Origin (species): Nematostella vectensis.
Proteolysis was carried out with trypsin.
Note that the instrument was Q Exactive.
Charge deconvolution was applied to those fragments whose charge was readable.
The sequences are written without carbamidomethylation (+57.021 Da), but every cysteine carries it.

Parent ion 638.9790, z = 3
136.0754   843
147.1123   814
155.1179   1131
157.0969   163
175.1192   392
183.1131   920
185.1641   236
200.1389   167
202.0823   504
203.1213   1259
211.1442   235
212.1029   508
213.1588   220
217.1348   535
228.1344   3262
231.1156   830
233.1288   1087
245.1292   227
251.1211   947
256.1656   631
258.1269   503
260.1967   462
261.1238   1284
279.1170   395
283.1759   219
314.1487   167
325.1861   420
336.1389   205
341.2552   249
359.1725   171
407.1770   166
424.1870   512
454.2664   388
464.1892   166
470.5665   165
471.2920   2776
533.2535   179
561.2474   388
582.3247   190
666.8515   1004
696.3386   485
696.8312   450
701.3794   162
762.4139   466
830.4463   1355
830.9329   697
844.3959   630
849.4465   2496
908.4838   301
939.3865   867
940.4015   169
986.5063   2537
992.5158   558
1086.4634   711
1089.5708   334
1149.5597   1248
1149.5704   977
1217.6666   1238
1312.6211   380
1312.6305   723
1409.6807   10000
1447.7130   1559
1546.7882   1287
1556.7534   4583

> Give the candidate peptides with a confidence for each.
1. GAVMFPYYHSYQPNLK (99%)

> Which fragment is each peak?
imm. Y 136.0754, y1 147.1123, a3 200.1389, int(VM-28) 203.1213, int(PN) 212.1029, int(FP-28) 217.1348, b3 228.1344, int(VM) 231.1156, int(PY-28) 233.1288, int(FP) 245.1292, int(MF-28) 251.1211, y2 260.1967, int(PY) 261.1238, int(MF) 279.1170, int(PNL) 325.1861, b4 359.1725, int(PYY) 424.1870, y4-17 454.2664, int(YYH) 464.1892, y4 471.2920, int(PYYH) 561.2474, y5-17 582.3247, y11-18^2 696.3386, y11-17^2 696.8312, y6 762.4139, y13^2 844.3959, y7 849.4465, y8 986.5063, y9 1149.5704, y10 1312.6305, y11 1409.6807, y12 1556.7534

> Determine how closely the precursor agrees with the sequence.
m/z (calc) = 638.9784; error = +0.9 ppm.

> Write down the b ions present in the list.
b3 and b4.